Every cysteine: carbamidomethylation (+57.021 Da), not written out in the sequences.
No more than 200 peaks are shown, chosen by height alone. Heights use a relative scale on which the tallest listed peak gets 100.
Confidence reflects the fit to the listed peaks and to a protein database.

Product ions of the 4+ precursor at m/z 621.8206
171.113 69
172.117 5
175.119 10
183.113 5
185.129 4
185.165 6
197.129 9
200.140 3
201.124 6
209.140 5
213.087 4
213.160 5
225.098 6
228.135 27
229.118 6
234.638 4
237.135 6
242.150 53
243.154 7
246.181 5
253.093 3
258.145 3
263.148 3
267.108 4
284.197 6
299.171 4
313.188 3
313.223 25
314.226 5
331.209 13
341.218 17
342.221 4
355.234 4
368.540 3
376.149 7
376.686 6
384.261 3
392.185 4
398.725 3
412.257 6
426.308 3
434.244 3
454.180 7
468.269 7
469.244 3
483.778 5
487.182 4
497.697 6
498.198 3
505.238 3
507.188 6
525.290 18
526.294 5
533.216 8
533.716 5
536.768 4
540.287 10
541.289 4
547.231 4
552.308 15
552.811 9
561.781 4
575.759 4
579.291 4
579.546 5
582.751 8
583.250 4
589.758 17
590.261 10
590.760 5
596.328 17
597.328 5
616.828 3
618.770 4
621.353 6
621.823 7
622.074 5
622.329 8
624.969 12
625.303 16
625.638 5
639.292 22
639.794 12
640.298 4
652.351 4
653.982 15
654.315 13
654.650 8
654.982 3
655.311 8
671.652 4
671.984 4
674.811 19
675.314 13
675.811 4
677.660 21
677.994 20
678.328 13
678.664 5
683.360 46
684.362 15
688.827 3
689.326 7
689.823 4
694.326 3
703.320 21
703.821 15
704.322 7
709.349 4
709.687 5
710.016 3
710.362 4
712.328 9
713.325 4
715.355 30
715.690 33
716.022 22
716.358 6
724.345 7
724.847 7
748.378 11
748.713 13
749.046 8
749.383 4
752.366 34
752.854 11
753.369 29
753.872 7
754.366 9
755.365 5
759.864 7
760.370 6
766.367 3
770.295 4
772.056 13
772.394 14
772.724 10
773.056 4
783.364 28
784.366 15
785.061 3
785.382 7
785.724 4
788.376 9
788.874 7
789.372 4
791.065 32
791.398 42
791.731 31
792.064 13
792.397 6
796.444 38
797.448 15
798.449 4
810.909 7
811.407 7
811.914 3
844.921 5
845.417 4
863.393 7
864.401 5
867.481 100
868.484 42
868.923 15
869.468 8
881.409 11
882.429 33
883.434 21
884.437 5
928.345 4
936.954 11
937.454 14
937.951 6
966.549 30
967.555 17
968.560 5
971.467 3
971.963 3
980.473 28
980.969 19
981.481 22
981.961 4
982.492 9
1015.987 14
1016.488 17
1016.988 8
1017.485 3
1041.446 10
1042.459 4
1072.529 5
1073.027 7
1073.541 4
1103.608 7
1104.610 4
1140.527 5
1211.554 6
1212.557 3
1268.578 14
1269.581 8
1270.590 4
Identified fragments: 175.119 [y1 +R]; 331.209 [y3 +GV]; 468.269 [y4 +H]; 234.638 [y4²⁺]; 525.290 [y5 +G]; 263.148 [y5²⁺]; 596.328 [y6 +A]; 683.360 [y7 +S]; 796.444 [y8 +L]; 398.725 [y8²⁺]; 867.481 [y9 +A]; 434.244 [y9²⁺]; 966.549 [y10 +V]; 483.778 [y10²⁺]; 1103.608 [y11 +H]; 552.308 [y11²⁺]; 368.540 [y11³⁺]; 616.828 [y12²⁺ +E]; 652.351 [y13²⁺ +A]; 810.909 [y16²⁺ +DTT]; 936.954 [y18²⁺ +HD]; 624.969 [y18³⁺]; 980.473 [y19²⁺ +S]; 653.982 [y19³⁺]; 1015.987 [y20²⁺ +A]; 677.660 [y20³⁺]; 1072.529 [y21²⁺ +L]; 715.355 [y21³⁺]; 748.378 [y22³⁺ +V]; 772.056 [y23³⁺ +A]; 579.291 [y23⁴⁺]; 791.065 [y24³⁺ +G]; 171.113 [b2 +LG]; 242.150 [b3 +A]; 341.218 [b4 +V]; 759.864 [b15²⁺]; 844.921 [b17²⁺ +VA]; 971.467 [y19-H2O²⁺]; 313.223 [a4]; 621.823 [precursor⁴⁺]; 183.113 [int. LS-H2O]; 185.129 [int. LA]; 185.165 [int. VL-CO]; 201.124 [int. LS]; 209.140 [int. HV-CO]; 213.160 [int. VL]; 225.098 [int. SH]; 228.135 [int. GAV]; 237.135 [int. HV]; 253.093 [int. HD]; 267.108 [int. EH]; 284.197 [int. AVL]; 355.234 [int. AVLA]; 172.117 [b2 iso1]; 243.154 [b3 iso1]; 314.226 [a4 iso1]; 342.221 [b4 iso1]; 526.294 [y5 iso1]; 552.811 [y11²⁺ iso1]; 579.546 [y23⁴⁺ iso1]; 597.328 [y6 iso1]; 622.074 [precursor⁴⁺ iso1]; 622.329 [precursor⁴⁺ iso2]; 625.303 [y18³⁺ iso1]; 625.638 [y18³⁺ iso2]; 654.315 [y19³⁺ iso1]; 654.650 [y19³⁺ iso2]; 654.982 [y19³⁺ iso3]; 677.994 [y20³⁺ iso1]; 678.328 [y20³⁺ iso2]; 678.664 [y20³⁺ iso3]; 684.362 [y7 iso1]; 715.690 [y21³⁺ iso1]; 716.022 [y21³⁺ iso2]; 716.358 [y21³⁺ iso3]; 748.713 [y22³⁺ iso1]; 749.046 [y22³⁺ iso2]; 749.383 [y22³⁺ iso3]; 760.370 [b15²⁺ iso1]; 772.394 [y23³⁺ iso1]; 772.724 [y23³⁺ iso2]; 773.056 [y23³⁺ iso3]; 791.398 [y24³⁺ iso1]; 791.731 [y24³⁺ iso2]; 792.064 [y24³⁺ iso3]; 797.448 [y8 iso1]; 798.449 [y8 iso2]; 811.407 [y16²⁺ iso1]; 811.914 [y16²⁺ iso2]; 845.417 [b17²⁺ iso1]; 868.484 [y9 iso1]; 937.454 [y18²⁺ iso1]; 937.951 [y18²⁺ iso2]; 967.555 [y10 iso1]; 968.560 [y10 iso2]; 971.963 [y19-H2O²⁺ iso1]; 980.969 [y19²⁺ iso1]; 1016.488 [y20²⁺ iso1]; 1016.988 [y20²⁺ iso2]; 1017.485 [y20²⁺ iso3]; 1073.027 [y21²⁺ iso1]; 1104.610 [y11 iso1]
Interpretation: LGAVLASHDDTTAEHVALSAGHGVR - very strong
Modifications: none | Chemical formula: C105H170N34O36 | Calculated mass: 2483.2517 Da | Error: +0.6 ppm | Bonds covered: 20 of 24 | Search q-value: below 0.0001

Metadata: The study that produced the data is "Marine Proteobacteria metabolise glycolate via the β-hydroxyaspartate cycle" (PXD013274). The biological source of the sample is Paracoccus denitrificans PD1222. Recorded for this sample: strain: PD1222; material: cells; time: mid-exponential phase; extract: SDS lysate, tryptic peptides (SP3). The protease used was trypsin. For these measurements the instrument was Q Exactive.